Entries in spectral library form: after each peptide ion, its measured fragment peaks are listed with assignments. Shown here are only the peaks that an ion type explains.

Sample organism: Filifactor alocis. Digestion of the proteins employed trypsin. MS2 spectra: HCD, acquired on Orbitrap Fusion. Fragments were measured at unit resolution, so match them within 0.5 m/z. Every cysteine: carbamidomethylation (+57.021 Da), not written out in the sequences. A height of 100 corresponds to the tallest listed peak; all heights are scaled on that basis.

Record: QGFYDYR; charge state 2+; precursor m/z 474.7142
(168.02 : 17) b2-H2O
(175.13 : 7) y1
(186.01 : 7) b2
(315.11 : 5) b3-H2O
(338.14 : 100) y2
(373.23 : 43) y5-H2O++
(436.18 : 5) y3-NH3
(453.15 : 36) y3
(454.18 : 5) y3 isotope
(465.63 : 28) precursor-H2O++
(478.22 : 5) b4-H2O
(593.18 : 22) b5-H2O
(616.24 : 24) y4
(617.13 : 12) y4 isotope
(763.34 : 11) y5
(820.33 : 7) y6
Conf.: confident, 99%

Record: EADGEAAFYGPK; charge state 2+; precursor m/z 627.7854
(147.17 : 11) y1
(173.07 : 44) a2
(183.04 : 33) b2-H2O
(201.06 : 17) b2
(244.11 : 22) y2
(288.20 : 8) a3
(301.07 : 35) y3
(355.14 : 39) b4-H2O
(373.01 : 9) b4
(464.21 : 33) y4
(465.17 : 7) y4 isotope
(502.24 : 10) b5
(555.16 : 16) b6-H2O
(563.25 : 8) y11++
(611.27 : 43) y5
(612.31 : 20) y5 isotope
(682.29 : 94) y6
(683.32 : 18) y6 isotope
(753.32 : 100) y7
(754.26 : 30) y7 isotope
(882.45 : 12) y8
(939.32 : 43) y9
(940.38 : 14) y9 isotope
(1054.35 : 50) y10
(1055.35 : 31) y10 isotope
Conf.: confident, 99%

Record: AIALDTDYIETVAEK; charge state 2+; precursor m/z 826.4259
(157.04 : 100) a2
(185.06 : 100) b2
(256.15 : 62) b3
(347.20 : 22) y3
(369.05 : 11) b4
(446.16 : 12) y4
(547.27 : 17) y5
(676.29 : 23) y6
(700.39 : 12) b7
(789.30 : 18) y7
(952.39 : 18) y8
(1168.57 : 36) y10
(1283.42 : 92) y11
(1284.49 : 45) y11 isotope
(1396.59 : 21) y12
(1397.60 : 17) y12 isotope
(1467.68 : 21) y13
(1468.63 : 17) y13 isotope
Conf.: confident, 99%